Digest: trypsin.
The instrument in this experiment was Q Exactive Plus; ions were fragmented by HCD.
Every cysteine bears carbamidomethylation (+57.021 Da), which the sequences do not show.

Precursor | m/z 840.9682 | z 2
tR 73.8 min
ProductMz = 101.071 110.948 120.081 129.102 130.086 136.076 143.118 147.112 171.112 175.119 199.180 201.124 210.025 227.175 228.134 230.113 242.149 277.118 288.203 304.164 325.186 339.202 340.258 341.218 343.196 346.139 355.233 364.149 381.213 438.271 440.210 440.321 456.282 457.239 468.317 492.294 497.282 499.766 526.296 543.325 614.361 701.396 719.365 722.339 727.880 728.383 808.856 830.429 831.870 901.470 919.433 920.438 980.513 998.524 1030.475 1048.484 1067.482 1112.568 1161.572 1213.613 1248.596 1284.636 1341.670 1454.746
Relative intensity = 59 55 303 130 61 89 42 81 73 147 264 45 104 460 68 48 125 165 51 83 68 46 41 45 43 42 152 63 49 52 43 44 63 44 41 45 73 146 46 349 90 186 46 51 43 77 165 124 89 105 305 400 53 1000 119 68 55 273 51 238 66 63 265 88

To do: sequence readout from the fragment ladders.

Precursor record: m/z 840.9682 | charge 2+ | neutral mass 1679.922 Da.

y series from the C-terminal end, starting value H2O + H+ (19.018):
y1 175.119: +156.101 = R
y2 288.203: +113.084 = L/I
y(n) 543.325: +255.122 = a gap of unknown composition
y(n) 614.361: +71.036 = A
y(n) 701.396: +87.035 = S
y(n) 830.429: +129.033 = a gap consistent with E
y(n) 901.470: +71.041 = A
y(n) 998.524: +97.054 = P
y(n) 1112.568: +114.044 = N
y(n) 1213.613: +101.045 = T
y(n) 1284.636: +71.023 = A
y(n) 1341.670: +57.034 = G
y(n) 1454.746: +113.076 = L/I
Beyond the last y ion, up to the whole peptide (MH+): 226.18 = a gap consistent with L/I + L/I

b series (read from the N-terminus; start 1.007, a proton):
b2 227.175: +226.168 = a gap consistent with L/I + L/I
b3 340.258: +113.083 = L/I
b(n) 468.317: +128.059 = maybe Q, or A + G; order not shown

Partial sequence: <226.168>LGATNPA<129.033>SA<255.122>LR. Any L could be I.

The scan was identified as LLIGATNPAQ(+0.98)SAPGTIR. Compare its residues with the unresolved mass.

Gap 226.168 -> LL (226.168)
Gap 129.033 -> Q(+0.98) (129.043)
Gap 255.122 -> PGT (255.122)
The peptide's calculated mass is 1679.921 Da.

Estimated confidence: 0.99
Annotation: internal IG-CO 143.118, internal IG 171.112, y1 175.119, a2 199.180, b2 227.175, internal GAT 230.113, internal IGA 242.149, y2 288.203, b3 340.258, internal IGAT 343.196, internal LIGA 355.233, a5 440.321, b5 468.317, y10++ 499.766, y5-NH3 526.296, y5 543.325, y6 614.361, y7 701.396, y15-NH3++ 719.365, y15++ 727.880, y8 830.429, y9 901.470, y10-H2O 980.513, y10 998.524, y11 1112.568, y12 1213.613, y13 1284.636, y14 1341.670, y15 1454.746